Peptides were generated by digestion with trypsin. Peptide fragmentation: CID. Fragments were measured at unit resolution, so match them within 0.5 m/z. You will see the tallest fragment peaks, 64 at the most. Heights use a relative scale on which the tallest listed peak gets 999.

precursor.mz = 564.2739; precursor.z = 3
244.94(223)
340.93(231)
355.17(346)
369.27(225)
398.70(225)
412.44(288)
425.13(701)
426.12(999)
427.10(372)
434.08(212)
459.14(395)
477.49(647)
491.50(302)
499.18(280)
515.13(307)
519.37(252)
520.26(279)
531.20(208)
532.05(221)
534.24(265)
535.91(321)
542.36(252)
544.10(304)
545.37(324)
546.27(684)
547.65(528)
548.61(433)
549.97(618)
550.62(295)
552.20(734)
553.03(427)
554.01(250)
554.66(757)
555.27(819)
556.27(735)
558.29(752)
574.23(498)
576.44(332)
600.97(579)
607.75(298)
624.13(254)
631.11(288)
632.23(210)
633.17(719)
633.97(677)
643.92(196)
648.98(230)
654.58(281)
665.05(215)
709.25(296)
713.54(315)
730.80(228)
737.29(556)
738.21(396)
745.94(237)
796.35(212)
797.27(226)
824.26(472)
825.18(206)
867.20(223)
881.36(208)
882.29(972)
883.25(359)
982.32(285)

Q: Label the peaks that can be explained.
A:
y(5): 459.14
y(6) +D: 574.23
y(7) +Y: 737.29
y(7)++: 369.27
y(8) +S: 824.26
y(10) +SA: 982.32
y(10)++: 491.50
y(12)++ +PW: 633.17
y(15)++ +SLQ: 797.27
b(4): 426.12
b(6) +PW: 709.25
b(7) +S: 796.35
b(8) +A: 867.20
b(8)++: 434.08
b(8)-H2O++: 425.13
b(11)-H2O++: 607.75
p-H2O+++: 558.29
b(4) isotope: 427.10
y(8) isotope: 825.18

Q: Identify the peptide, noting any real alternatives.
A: {"PSLQPWSASYDPGSAK": "99%"}

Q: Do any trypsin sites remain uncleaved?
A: None were missed.

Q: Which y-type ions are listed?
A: y5, y6, y7, y8, y10, y12 and y15.

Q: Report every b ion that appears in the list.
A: b4, b6, b7 and b8.

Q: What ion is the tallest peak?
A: Ion b(4) is the peak at m/z 426.12: the first 4 residues (PSLQ), charge 1+.